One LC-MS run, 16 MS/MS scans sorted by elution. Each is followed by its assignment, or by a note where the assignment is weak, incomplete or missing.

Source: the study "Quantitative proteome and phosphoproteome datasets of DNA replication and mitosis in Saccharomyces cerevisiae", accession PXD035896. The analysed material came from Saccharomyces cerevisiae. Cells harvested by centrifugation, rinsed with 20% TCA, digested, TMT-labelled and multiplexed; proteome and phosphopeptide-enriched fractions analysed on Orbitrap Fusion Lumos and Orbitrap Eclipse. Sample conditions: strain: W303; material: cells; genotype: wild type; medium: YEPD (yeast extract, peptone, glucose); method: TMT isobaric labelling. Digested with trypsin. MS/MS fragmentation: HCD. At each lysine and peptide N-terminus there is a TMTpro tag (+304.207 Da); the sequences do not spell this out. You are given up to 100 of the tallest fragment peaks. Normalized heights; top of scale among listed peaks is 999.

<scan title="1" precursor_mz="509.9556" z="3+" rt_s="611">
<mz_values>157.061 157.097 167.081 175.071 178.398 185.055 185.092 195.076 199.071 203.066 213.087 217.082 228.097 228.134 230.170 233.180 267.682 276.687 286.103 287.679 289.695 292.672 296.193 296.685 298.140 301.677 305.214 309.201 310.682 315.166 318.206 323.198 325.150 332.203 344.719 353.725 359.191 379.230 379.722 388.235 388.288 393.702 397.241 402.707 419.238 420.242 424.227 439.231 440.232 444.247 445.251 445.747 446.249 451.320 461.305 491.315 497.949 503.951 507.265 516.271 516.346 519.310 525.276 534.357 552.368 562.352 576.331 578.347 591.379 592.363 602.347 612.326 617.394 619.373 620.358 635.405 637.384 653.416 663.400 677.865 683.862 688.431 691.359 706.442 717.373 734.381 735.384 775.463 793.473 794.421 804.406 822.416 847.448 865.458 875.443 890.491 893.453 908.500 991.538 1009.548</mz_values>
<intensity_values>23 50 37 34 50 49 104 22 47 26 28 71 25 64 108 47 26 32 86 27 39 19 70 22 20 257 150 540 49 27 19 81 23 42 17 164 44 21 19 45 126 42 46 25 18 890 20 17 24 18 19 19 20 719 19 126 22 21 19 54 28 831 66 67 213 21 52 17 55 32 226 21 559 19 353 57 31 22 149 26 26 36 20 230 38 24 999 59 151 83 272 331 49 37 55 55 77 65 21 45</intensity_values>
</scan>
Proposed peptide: DVTDSAT[Dehydrated]TK - leaning, 75%; else DVTDSATT[Dehydrated]K - doubtful, 15%
These differ only in where the modification sits.
Annotated peaks for the leading candidate:
mz,ion
735.384,b4
420.242,b1
519.310,b2
451.320,y1
617.394,y3-H2O
309.201,y3-H2O^2
620.358,b3
822.416,b5
804.406,b5-H2O
706.442,y4
602.347,b3-H2O
552.368,y2
353.725,y4^2
793.473,y5
305.214,cleaved tag
491.315,a2
185.092,internal-T[Dehydrated]T
794.421,a5
893.453,b6
217.082,internal-TD
534.357,y2-H2O
908.500,y6
775.463,y5-H2O
635.405,y3
890.491,y6-H2O
875.443,b6-H2O
157.097,internal-T[Dehydrated]T-CO
185.055,internal-DS-H2O
199.071,internal-TD-H2O
397.241,y5^2
1009.548,y7
388.235,y5-H2O^2
717.373,b4-H2O
865.458,a6
167.081,internal-T[Dehydrated]T-H2O
688.431,y4-H2O
175.071,internal-DS-CO
276.687,y2^2
592.363,a3
203.066,internal-DS
267.682,y2-H2O^2
991.538,y7-H2O
503.951,parent-H2O^3
446.249,y6-H2O^2 isotope
318.206,y3^2
445.747,y6-H2O^2
344.719,y4-H2O^2

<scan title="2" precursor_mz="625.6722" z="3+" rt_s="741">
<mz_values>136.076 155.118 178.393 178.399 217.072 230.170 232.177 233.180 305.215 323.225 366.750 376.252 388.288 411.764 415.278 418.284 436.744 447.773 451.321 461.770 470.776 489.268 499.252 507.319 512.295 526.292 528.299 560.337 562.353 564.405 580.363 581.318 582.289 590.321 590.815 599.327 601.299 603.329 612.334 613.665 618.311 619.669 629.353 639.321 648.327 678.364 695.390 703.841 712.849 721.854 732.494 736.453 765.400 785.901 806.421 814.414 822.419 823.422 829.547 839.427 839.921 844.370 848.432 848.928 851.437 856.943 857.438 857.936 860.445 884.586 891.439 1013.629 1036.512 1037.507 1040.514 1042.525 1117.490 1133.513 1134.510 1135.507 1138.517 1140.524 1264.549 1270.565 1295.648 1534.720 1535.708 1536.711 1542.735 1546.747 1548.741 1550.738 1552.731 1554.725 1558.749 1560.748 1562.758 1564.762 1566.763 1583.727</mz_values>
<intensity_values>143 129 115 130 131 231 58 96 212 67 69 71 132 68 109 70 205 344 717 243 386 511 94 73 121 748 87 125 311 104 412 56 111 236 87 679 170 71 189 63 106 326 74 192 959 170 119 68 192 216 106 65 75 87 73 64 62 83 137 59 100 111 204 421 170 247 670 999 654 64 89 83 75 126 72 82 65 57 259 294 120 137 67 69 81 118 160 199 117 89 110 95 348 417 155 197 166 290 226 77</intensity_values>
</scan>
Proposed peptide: FKEEDEK, carrying a calcium ion in place of two protons (+37.947 Da) at an undetermined site - fairly confident, 90%
Annotated peaks:
mz,ion
648.327,b5^2
451.321,y1
580.363,y2
619.669,parent-H2O^3
562.353,y2-H2O
305.215,cleaved tag
712.849,b6^2
639.321,b5-H2O^2
678.364,y3-NH3
695.390,y3
844.370,y4-H2O
590.815,b4^2
1013.629,b3
1295.648,b5
507.319,b3^2
703.841,b6-H2O^2
884.586,b2

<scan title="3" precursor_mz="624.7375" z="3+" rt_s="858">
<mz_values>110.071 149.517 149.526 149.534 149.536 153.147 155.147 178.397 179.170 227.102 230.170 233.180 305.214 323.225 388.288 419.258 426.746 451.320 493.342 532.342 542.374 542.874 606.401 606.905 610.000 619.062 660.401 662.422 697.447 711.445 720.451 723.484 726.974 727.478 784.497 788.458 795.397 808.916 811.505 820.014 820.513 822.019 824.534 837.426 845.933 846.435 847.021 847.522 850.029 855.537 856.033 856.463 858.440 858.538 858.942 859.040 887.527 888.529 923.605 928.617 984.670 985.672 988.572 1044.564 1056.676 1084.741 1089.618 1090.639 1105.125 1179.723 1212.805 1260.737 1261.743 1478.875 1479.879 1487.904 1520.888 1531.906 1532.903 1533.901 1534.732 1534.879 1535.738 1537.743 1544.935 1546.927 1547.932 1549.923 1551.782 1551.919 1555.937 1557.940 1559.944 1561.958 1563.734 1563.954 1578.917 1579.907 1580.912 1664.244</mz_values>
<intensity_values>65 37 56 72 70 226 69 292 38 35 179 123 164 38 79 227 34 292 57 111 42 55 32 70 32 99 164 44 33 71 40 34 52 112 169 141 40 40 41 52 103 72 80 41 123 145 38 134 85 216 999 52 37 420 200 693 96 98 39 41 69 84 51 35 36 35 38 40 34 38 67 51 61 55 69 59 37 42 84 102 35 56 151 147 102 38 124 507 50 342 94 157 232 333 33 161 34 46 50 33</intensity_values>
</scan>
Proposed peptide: NLQQVTKK selected as M+1 - fairly confident, 90%
Calculated monoisotopic mass: 1870.1822 Da
Matched intensity: 17%
Cleavages seen: 7 of 7
Annotated peaks:
mz,ion
451.320,y1
419.258,b1
305.214,cleaved tag
660.401,b3
788.458,b4
727.478,y7^2 isotope
532.342,b2
888.529,b5 isotope
887.527,b5
985.672,y3 isotope
606.905,y5^2 isotope
984.670,y3
542.874,y4^2 isotope
726.974,y7^2
988.572,b6
542.374,y4^2
606.401,y5^2

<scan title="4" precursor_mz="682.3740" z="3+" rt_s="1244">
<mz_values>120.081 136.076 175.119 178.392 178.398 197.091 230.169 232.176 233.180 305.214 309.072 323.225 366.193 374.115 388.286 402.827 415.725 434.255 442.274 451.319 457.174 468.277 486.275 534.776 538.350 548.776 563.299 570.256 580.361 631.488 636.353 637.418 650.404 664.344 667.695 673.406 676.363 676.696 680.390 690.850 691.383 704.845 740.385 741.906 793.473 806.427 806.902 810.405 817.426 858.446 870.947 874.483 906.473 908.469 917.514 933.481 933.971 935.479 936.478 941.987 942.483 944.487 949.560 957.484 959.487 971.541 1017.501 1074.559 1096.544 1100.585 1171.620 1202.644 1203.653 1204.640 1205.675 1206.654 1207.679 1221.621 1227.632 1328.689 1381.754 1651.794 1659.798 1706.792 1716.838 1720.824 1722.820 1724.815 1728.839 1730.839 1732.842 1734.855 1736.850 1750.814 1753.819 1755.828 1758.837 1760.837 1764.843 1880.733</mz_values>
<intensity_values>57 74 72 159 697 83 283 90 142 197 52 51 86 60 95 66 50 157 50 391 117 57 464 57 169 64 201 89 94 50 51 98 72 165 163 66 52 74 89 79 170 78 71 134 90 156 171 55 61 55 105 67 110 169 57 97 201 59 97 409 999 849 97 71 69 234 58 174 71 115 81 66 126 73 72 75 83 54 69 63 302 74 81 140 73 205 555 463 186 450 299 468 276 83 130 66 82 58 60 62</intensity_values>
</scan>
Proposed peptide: EETPLAEPTNVSK + a sodium ion in place of a proton (+21.982 Da) (site open) - fairly confident, 90%
Annotated peaks:
mz,ion
451.319,y1
1381.754,y10
563.299,b2
305.214,cleaved tag
691.383,y10^2
538.350,y2
664.344,b3
434.255,b1
806.427,y12^2
741.906,y11^2
1100.585,y7
637.418,y3
949.560,y6
1171.620,y8
676.696,parent-NH3^3
1096.544,b7
874.483,b5
676.363,parent-H2O^3
636.353,a3

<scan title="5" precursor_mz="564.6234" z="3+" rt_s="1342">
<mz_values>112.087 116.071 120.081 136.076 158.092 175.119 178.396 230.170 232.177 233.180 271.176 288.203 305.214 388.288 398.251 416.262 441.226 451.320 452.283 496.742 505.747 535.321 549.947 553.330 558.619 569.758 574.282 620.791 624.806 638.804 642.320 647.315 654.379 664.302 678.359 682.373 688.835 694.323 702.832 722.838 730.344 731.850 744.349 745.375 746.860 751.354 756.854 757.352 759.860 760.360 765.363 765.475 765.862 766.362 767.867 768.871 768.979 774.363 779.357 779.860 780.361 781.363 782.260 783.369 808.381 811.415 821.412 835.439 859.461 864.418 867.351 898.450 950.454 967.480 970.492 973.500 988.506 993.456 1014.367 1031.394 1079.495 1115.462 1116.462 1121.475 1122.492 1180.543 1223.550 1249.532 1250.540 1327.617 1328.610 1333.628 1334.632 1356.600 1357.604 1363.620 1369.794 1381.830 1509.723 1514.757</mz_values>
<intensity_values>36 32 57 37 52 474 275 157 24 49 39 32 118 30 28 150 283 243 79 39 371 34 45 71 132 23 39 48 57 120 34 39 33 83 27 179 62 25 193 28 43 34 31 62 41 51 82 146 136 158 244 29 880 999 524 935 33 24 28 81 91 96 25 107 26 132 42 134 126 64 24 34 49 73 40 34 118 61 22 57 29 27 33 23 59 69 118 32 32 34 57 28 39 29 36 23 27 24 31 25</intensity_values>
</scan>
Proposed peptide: FTEESINEQIR, carrying a sodium ion in place of a proton (+21.982 Da) at an undetermined site - fairly confident, 90%
Annotated peaks:
mz,ion
175.119,y1
505.747,y8^2
441.226,y7^2
682.373,b3
416.262,y3
558.619,parent-H2O^3
811.415,b4
1223.550,y10-NH3
305.214,cleaved tag
664.302,y5-NH3
452.283,b1
553.330,b2
864.418,y7-NH3
993.456,y8-NH3
120.081,imm. F
158.092,y1-NH3
620.791,y10^2
496.742,y8-H2O^2
271.176,y2-NH3
112.087,imm. R-NH3
535.321,b2-H2O
898.450,b5
654.379,a3
288.203,y2
398.251,y3-H2O

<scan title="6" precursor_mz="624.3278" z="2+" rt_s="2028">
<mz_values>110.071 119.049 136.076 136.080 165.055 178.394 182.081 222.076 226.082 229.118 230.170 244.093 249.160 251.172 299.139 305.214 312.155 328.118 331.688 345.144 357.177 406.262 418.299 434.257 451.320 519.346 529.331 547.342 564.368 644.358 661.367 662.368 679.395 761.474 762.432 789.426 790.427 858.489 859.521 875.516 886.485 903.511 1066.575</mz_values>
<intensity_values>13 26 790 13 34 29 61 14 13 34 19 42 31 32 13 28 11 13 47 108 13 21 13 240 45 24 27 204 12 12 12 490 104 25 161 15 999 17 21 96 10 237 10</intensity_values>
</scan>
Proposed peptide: EIDQLYY - confident, 99%
Calculated monoisotopic mass: 1246.6406 Da
Matched intensity: 86%
Cleavages seen: 6 of 6
Annotated peaks:
mz,ion
790.427,b4
136.076,imm. Y
662.368,b3
434.257,b1
903.511,b5
547.342,b2
762.432,a4
345.144,y2
875.516,a5
182.081,y1
244.093,internal-DQ
229.118,internal-ID
305.214,cleaved tag
529.331,b2-H2O
519.346,a2
406.262,a1
357.177,internal-IDQ
644.358,b3-H2O
1066.575,b6
886.485,b5-NH3

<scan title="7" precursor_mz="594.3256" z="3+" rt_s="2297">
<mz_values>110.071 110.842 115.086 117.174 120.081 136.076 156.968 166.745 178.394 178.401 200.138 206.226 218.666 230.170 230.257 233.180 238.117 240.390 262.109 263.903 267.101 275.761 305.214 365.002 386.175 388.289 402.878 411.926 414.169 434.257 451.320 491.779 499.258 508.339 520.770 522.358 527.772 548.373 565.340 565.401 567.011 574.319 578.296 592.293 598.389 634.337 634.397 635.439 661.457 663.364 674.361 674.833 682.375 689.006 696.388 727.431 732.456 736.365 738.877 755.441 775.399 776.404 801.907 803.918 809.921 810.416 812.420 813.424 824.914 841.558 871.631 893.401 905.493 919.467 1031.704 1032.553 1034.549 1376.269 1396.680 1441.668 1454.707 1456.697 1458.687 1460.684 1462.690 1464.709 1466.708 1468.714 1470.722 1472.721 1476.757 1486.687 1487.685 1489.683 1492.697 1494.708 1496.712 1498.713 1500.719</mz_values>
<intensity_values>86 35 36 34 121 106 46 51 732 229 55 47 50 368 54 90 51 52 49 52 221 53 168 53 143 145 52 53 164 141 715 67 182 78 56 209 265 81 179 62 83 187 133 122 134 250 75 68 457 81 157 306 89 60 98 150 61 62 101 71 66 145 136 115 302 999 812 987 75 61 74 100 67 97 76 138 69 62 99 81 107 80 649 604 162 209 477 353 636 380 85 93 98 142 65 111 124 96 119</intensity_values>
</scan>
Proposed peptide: EAEILGDEFK with a sodium ion in place of a proton (+21.982 Da); the site is not settled - tentative, 40%
Annotated peaks:
mz,ion
451.320,y1
634.337,b3
574.319,y7^2
305.214,cleaved tag
674.361,y9^2
727.431,y3
434.257,b1
598.389,y2
120.081,imm. F
1034.549,y6

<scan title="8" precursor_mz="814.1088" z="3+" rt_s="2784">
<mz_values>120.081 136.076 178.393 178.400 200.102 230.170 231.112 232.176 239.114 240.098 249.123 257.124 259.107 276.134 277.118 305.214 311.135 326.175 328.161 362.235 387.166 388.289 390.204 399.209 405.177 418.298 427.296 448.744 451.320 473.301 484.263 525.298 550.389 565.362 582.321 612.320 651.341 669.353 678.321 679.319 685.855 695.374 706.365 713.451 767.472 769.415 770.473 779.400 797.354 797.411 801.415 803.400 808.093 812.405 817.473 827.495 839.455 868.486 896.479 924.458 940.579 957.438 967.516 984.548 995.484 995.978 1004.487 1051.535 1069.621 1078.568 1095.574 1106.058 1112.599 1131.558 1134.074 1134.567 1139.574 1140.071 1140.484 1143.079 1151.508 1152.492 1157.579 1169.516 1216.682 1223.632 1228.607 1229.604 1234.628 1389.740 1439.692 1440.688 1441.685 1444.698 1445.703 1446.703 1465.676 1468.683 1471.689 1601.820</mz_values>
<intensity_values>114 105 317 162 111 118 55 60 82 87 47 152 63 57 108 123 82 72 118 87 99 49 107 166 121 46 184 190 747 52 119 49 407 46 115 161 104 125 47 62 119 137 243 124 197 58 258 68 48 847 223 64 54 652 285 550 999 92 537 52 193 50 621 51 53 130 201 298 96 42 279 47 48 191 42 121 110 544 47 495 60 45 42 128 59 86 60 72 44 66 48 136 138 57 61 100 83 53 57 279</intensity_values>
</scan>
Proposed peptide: GYGSQVAQQFEIGGYVK selected as M+1 - confident, 99%
Calculated monoisotopic mass: 2438.3091 Da
Matched intensity: 39%
Cleavages seen: 16 of 16
Annotated peaks:
mz,ion
797.411,b5
451.320,y1
967.516,b7
827.495,y5
896.479,b6
550.389,y2
1095.574,b8
770.473,y4
940.579,y6
669.353,b4
713.451,y3
305.214,cleaved tag
405.177,internal-QFE
328.161,internal-AQQ
582.321,b3
120.081,imm. F
390.204,internal-FEI
136.076,imm. Y
651.341,b4-H2O
387.166,internal-QFE-H2O
1069.621,y7
868.486,a6
362.235,b1
1223.632,b9
779.400,b5-H2O
1216.682,y8
769.415,a5
525.298,b2

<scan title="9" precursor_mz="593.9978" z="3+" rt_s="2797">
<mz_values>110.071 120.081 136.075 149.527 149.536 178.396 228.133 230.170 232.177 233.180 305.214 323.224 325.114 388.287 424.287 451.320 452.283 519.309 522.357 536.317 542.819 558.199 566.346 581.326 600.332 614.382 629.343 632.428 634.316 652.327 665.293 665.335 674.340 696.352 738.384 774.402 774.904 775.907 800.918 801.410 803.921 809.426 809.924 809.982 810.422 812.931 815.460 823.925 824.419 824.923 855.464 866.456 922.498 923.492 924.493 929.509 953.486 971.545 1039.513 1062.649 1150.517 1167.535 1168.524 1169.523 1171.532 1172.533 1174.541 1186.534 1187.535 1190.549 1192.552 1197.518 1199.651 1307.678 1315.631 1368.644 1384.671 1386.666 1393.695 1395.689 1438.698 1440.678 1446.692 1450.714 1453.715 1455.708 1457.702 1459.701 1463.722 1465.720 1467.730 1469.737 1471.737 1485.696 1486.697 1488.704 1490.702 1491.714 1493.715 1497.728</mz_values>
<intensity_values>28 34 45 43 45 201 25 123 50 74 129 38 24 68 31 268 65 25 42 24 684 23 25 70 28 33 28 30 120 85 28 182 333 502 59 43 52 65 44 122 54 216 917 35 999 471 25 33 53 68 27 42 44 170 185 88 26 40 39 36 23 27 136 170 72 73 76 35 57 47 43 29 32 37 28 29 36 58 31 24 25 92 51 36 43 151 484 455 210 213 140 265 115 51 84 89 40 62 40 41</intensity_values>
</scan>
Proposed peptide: FEDLGVGGLDK, carrying a sodium ion in place of a proton (+21.982 Da) at an undetermined site - fairly confident, 90%
Annotated peaks:
mz,ion
542.819,y8^2
696.352,b3
451.320,y1
305.214,cleaved tag
581.326,b2
452.283,b1
866.456,b5
971.545,y7
120.081,imm. F
1199.651,y9
424.287,a1
600.332,y9^2
815.460,y5

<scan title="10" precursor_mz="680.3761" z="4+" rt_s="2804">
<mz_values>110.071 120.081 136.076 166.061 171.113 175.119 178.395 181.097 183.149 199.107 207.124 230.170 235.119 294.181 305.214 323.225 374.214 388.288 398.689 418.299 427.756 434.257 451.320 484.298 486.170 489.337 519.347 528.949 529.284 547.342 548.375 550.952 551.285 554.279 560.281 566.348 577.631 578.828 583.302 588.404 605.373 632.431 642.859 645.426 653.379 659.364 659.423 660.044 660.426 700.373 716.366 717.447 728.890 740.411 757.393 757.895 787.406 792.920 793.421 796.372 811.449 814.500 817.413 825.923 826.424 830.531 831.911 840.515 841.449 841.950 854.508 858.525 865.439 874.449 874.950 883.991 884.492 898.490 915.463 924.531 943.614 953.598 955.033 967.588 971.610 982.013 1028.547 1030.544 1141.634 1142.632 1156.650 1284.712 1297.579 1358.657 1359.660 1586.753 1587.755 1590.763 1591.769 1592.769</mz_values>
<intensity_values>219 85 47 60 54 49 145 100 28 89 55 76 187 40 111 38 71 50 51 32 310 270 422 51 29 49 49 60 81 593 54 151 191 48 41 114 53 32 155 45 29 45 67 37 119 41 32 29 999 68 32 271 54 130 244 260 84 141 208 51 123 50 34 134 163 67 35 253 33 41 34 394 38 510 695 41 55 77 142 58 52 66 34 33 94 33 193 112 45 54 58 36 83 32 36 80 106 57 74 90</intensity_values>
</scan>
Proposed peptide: unknown

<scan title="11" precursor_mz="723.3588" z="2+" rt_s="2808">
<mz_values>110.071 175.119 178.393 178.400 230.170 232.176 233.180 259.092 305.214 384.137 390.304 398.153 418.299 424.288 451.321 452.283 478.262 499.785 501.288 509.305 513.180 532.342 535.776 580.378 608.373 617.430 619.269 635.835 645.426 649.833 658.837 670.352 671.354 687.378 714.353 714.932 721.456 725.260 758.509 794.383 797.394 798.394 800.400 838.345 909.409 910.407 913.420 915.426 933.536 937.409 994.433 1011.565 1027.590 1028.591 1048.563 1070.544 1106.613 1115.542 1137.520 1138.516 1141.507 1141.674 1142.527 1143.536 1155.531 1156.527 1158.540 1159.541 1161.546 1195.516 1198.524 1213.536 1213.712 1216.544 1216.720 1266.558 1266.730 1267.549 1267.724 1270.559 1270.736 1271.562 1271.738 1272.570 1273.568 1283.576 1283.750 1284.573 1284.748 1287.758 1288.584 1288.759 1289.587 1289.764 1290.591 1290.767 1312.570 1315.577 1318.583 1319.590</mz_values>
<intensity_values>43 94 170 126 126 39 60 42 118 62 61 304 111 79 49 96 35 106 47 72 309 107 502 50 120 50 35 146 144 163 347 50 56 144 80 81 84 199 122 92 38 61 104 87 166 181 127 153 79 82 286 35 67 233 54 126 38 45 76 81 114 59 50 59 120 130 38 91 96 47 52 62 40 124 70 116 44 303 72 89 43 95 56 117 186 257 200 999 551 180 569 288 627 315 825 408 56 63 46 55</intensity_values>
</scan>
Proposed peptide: FGVLPDDVEE + a sodium ion in place of a proton (+21.982 Da) (site open) - tentative, 40%
Annotated peaks:
mz,ion
513.180,y4
398.153,y3
994.433,y9
725.260,y6
608.373,b3
305.214,cleaved tag
452.283,b1
838.345,y7
721.456,b4
937.409,y8
714.353,parent-H2O^2
424.288,a1
933.536,b6
509.305,b2
1048.563,b7
580.378,a3

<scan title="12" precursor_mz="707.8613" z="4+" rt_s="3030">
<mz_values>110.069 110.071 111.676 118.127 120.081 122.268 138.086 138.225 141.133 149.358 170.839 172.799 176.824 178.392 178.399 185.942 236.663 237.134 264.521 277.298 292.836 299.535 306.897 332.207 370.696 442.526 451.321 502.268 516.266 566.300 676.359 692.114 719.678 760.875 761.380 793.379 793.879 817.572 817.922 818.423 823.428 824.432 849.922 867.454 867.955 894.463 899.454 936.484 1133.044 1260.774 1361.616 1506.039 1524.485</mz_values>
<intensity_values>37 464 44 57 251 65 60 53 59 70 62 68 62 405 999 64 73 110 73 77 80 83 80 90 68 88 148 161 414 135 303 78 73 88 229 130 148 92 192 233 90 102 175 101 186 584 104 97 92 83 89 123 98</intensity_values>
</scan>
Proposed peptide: QENFAHVLPEETTFNM[Oxidation]FK and a sodium ion in place of a proton (+21.982 Da), position not fixed by the fragments - tentative, 40%
Annotated peaks:
mz,ion
894.463,b5
110.071,imm. H
516.266,b6^2
676.359,b3
120.081,imm. F
818.423,y11-CH4SO^2 isotope
761.380,y10-CH4SO^2
817.922,y11-CH4SO^2
867.955,y12-CH4SO^2 isotope
849.922,y11^2
793.879,y10^2 isotope
451.321,y1
793.379,y10^2
899.454,y12^2
867.454,y12-CH4SO^2
823.428,b4

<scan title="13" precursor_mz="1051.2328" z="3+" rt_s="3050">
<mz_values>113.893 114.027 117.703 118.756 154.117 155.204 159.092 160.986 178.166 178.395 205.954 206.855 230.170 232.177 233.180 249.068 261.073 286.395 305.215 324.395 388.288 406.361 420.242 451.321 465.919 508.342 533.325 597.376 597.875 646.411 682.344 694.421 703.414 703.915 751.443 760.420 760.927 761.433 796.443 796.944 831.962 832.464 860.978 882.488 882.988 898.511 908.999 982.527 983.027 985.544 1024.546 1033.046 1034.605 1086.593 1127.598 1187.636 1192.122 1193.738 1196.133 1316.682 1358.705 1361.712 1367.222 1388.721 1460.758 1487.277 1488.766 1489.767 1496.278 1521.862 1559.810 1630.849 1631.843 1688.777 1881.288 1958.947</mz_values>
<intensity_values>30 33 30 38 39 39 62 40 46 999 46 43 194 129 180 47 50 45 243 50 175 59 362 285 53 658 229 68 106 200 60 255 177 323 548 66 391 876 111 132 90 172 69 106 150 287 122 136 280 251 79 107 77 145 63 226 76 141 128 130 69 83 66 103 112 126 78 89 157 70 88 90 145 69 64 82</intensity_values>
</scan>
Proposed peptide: DLIDKPDDAATAETTSFGWGK selected as M+1 - confident, 99%
Calculated monoisotopic mass: 3149.6702 Da
Matched intensity: 68%
Cleavages seen: 19 of 20
Annotated peaks:
mz,ion
761.433,b4
508.342,y2
751.443,y4
760.927,b8^2
420.242,b1
703.915,b7^2 isotope
898.511,y5
451.321,y1
983.027,b13^2 isotope
694.421,y3
985.544,y6
305.215,cleaved tag
533.325,b2
1187.636,y8
646.411,b3
703.414,b7^2
832.464,b10^2 isotope
882.988,b11^2 isotope
1086.593,y7
1631.843,y13 isotope
1193.738,b5
982.527,b13^2
796.944,b9^2 isotope
1316.682,y9
908.999,b12-H2O^2
796.443,b9^2
1033.046,b14^2
882.488,b11^2
597.875,b5^2 isotope
1630.849,y13
831.962,b10^2
1489.767,y11 isotope
1559.810,y12
1024.546,b14-NH3^2
1488.766,y11
1192.122,b17-NH3^2
597.376,b5^2
760.420,internal-DKPD
159.092,imm. W

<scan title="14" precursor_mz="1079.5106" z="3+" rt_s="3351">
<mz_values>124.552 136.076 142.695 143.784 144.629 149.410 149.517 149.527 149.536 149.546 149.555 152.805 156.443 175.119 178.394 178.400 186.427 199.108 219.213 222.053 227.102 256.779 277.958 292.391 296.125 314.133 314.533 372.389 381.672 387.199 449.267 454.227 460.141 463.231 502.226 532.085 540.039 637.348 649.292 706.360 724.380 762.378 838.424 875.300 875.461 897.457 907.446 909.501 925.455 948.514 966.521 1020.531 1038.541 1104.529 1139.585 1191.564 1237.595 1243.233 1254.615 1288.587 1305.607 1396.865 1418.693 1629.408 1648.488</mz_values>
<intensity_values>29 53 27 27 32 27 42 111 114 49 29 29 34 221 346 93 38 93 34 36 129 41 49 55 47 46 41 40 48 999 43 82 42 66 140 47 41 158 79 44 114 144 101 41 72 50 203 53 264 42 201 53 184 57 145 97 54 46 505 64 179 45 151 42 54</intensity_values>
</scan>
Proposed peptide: GSSTSNSITDPESSYLNSNDLLFDPDR selected as M+1 - confident, 99%
Calculated monoisotopic mass: 3234.5125 Da
Matched intensity: 67%
Cleavages seen: 18 of 26
Annotated peaks:
mz,ion
387.199,y3
1254.615,b10
925.455,b7
175.119,y1
907.446,b7-H2O
1038.541,b8
1305.607,y11
637.348,b4
1418.693,y12
1139.585,b9
762.378,y6
502.226,y4
227.102,internal-PE
724.380,b5
838.424,b6
1191.564,y10
199.108,internal-PE-CO
649.292,y5
875.461,y7
1288.587,y11-NH3
1104.529,y9
1237.595,b10-NH3
1020.531,b8-H2O
136.076,imm. Y
897.457,a7
296.125,internal-TDP-H2O
314.133,internal-TDP
449.267,b2

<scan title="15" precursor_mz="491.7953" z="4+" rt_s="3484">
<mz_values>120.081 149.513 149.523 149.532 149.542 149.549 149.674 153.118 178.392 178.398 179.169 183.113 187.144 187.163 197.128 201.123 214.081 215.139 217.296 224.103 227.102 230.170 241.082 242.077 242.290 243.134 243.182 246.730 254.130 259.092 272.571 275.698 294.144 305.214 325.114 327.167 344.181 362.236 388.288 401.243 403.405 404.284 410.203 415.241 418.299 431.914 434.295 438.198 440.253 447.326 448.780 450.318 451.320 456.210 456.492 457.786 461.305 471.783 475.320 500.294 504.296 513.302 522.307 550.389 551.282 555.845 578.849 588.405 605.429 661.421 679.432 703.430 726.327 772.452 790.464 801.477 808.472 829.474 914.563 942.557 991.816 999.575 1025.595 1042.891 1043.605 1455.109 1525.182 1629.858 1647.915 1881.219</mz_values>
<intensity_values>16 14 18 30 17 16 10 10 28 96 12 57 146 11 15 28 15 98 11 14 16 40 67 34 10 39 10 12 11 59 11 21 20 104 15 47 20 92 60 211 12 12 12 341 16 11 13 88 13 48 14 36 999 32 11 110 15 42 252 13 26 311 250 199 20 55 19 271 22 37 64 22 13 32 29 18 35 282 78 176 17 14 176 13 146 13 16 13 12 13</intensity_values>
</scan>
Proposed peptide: GLLDS[Dehydrated]GITIEEVK - fairly confident, 85%
Calculated monoisotopic mass: 1963.1487 Da
Matched intensity: 59%
Cleavages seen: 12 of 12
Annotated peaks:
mz,ion
451.320,y1
829.474,b6
588.405,b3
475.320,b2
550.389,y2
1025.595,b8-H2O
942.557,b7
187.144,internal-IT-CO
1043.605,b8
305.214,cleaved tag
215.139,internal-IT
362.236,b1
914.563,a7
241.082,internal-EE-H2O
679.432,y3
259.092,internal-EE
447.326,a2
243.134,internal-IE
661.421,y3-H2O
808.472,y4
242.077,internal-DS[Dehydrated]G
772.452,b5
790.464,y4-H2O
703.430,b4
275.698,y2^2
344.181,internal-TIE
801.477,a6
197.128,internal-IT-H2O
434.295,y1-NH3

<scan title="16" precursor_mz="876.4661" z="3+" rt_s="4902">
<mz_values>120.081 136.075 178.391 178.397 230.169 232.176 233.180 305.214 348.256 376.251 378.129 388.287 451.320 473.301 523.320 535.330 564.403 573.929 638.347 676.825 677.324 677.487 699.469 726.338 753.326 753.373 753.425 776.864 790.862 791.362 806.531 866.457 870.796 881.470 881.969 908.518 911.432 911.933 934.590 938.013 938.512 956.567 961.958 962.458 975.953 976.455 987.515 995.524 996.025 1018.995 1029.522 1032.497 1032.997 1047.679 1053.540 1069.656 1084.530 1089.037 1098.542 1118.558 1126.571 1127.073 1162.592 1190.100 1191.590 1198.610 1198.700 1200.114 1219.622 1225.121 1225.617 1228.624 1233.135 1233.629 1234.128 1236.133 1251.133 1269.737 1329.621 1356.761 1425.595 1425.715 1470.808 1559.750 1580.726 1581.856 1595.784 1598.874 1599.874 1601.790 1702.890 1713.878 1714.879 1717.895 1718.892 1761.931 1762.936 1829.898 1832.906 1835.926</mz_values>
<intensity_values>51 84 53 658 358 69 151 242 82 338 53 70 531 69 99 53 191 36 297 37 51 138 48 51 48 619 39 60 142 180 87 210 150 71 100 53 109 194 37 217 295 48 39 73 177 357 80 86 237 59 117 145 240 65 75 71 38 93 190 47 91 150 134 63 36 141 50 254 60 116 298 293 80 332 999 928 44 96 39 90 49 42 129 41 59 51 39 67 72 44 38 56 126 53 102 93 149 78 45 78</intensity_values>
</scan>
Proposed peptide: AFDDIYQNSAELQELLK with a sodium ion in place of a proton (+21.982 Da) (unlocalised) - fairly confident, 90%
Annotated peaks:
mz,ion
753.373,b4
451.320,y1
376.251,b1
638.347,b3
938.512,y13^2 isotope
305.214,cleaved tag
938.013,y13^2
866.457,b5
564.403,y2
1127.073,y16^2 isotope
870.796,parent-NH3^3
1762.936,y12 isotope
677.487,y3
1470.808,y10
1029.522,b6
881.969,y12^2 isotope
523.320,b2
1269.737,y8
1761.931,y12
1126.571,y16^2
1356.761,y9
806.531,y4
995.524,y14^2
136.075,imm. Y
348.256,a1
1599.874,y11 isotope
881.470,y12^2
1598.874,y11
1047.679,y6
1580.726,b11
378.129,internal-FDD
1581.856,y11-NH3
120.081,imm. F
1198.700,y7
934.590,y5